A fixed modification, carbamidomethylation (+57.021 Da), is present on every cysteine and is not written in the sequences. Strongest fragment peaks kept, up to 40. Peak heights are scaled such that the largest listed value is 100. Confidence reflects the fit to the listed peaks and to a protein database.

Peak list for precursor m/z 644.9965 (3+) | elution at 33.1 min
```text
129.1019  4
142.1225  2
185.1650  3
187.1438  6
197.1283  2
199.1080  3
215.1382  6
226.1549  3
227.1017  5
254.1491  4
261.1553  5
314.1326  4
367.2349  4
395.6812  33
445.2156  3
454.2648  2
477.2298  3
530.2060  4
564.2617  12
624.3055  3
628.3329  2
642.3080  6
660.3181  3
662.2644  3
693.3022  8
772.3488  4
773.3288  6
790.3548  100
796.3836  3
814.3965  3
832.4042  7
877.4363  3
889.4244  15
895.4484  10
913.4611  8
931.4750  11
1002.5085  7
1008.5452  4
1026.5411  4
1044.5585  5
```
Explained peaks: 261.1553 (y2) | 477.2298 (y4) | 564.2617 (y5) | 693.3022 (y6) | 790.3548 (y7) | 395.6812 (y7^2+) | 889.4244 (y8) | 445.2156 (y8^2+) | 1002.5085 (y9) | 628.3329 (y12^2+) | 215.1382 (b2) | 832.4042 (b9) | 931.4750 (b10) | 1044.5585 (b11) | 129.1019 (y1-18) | 772.3488 (y7-18) | 773.3288 (y7-17) | 197.1283 (b2-18) | 660.3181 (b7-18) | 814.3965 (b9-18) | 913.4611 (b10-18) | 1026.5411 (b11-18) | 187.1438 (a2) | 199.1080 (int PE-28) | 227.1017 (int PE) | 254.1491 (int PGV) | 314.1326 (int PES) | 367.2349 (int PGVI) | 530.2060 (int PESSE)
Candidates, best first:
#1 LTSTTSSPGVIVPESSENK (0.99)
Error: -0.6 ppm | Bond coverage: 10 of 18 | Residues the ladder does not order: L1-T2, S3-S7, P8-G9, S16-E17, N18-K19

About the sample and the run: The sample originates from Homo sapiens. Precursors were fragmented using HCD.